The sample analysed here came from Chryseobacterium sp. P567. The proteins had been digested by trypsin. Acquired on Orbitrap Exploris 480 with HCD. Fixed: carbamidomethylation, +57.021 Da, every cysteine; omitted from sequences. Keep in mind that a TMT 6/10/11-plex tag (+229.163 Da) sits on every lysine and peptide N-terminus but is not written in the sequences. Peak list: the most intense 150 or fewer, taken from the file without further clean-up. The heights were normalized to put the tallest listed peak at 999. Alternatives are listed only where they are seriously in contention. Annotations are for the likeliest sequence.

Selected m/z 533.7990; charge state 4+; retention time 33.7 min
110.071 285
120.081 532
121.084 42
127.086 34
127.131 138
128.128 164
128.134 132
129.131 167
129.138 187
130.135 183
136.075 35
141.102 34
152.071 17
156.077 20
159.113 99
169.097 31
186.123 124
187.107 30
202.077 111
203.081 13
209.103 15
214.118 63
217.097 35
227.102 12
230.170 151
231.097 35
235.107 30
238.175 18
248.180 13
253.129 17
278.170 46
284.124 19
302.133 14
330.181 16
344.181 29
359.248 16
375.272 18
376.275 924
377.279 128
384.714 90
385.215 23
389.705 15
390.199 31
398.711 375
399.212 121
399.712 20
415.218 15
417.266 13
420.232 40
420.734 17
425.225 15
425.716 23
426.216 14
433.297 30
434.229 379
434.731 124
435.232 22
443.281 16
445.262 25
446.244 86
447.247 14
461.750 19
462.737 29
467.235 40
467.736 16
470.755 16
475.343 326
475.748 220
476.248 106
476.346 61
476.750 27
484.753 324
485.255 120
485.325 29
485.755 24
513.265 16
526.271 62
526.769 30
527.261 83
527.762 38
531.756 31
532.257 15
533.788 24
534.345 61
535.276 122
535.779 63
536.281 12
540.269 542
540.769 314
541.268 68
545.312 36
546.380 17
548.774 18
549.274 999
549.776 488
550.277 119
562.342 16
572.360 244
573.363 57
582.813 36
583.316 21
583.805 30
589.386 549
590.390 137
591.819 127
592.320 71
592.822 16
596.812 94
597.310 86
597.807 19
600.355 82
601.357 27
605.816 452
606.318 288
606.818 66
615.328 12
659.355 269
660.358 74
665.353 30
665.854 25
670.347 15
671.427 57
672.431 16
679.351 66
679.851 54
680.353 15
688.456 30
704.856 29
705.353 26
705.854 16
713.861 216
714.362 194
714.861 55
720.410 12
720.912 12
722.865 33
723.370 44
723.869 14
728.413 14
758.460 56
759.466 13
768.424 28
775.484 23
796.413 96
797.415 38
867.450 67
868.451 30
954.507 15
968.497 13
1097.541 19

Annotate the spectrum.
110.071: imm H, 120.081: imm F, 121.084: imm F 13C, 127.131: reporter, 128.128: reporter, 128.134: reporter, 129.131: reporter, 129.138: reporter, 130.135: reporter, 159.113: int(SV-CO), 169.097: int(SV-H2O), 186.123: int(VN-CO), 187.107: int(SV), 209.103: int(HA), 214.118: int(VN), 217.097: int(FS-H2O), 230.170: intact tag, 231.097: int(TE), 235.107: int(FS), 238.175: y2++, 284.124: int(ATE-H2O), 302.133: int(ATE), 344.181: int(TEL), 359.248: y1-NH3, 376.275: y1, 377.279: y1 13C, 389.705: b5-H2O++, 390.199: b5-NH3++, 398.711: b5++, 399.212: b5++ 13C, 399.712: b5++ 13C2, 415.218: int(ATEL), 425.225: b6-H2O++, 425.716: b6-NH3++, 426.216: b6-NH3++ 13C, 434.229: b6++, 434.731: b6++ 13C, 435.232: b6++ 13C2, 446.244: b2, 447.247: b2 13C, 475.343: y2, 475.748: b7-H2O++, 476.248: b7-H2O++ 13C, 476.346: y2 13C, 476.750: b7-H2O++ 13C2, 484.753: b7++, 485.255: b7++ 13C, 485.755: b7++ 13C2, 540.269: b8-H2O++, 540.769: b8-H2O++ 13C, 541.268: b8-H2O++ 13C2, 545.312: b3, 549.274: b8++, 549.776: b8++ 13C, 550.277: b8++ 13C2, 572.360: y3-NH3, 573.363: y3-NH3 13C, 589.386: y3, 590.390: y3 13C, 596.812: b9-H2O++, 597.310: b9-H2O++ 13C, 597.807: b9-H2O++ 13C2, 605.816: b9++, 606.318: b9++ 13C, 606.818: b9++ 13C2, 659.355: b4, 660.358: b4 13C, 670.347: b10-H2O++, 671.427: y4-NH3, 672.431: y4-NH3 13C, 679.351: b10++, 679.851: b10++ 13C, 680.353: b10++ 13C2, 688.456: y4, 713.861: b11-H2O++, 714.362: b11-H2O++ 13C, 714.861: b11-H2O++ 13C2, 722.865: b11++, 723.370: b11++ 13C, 723.869: b11++ 13C2, 728.413: y11-H2O++, 758.460: y5-NH3, 759.466: y5-NH3 13C, 768.424: a5, 775.484: y5, 796.413: b5, 797.415: b5 13C, 867.450: b6, 868.451: b6 13C, 968.497: b7, 1097.541: b8

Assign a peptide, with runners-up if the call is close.
TDVNHATELFSVNVK
Estimated confidence: secure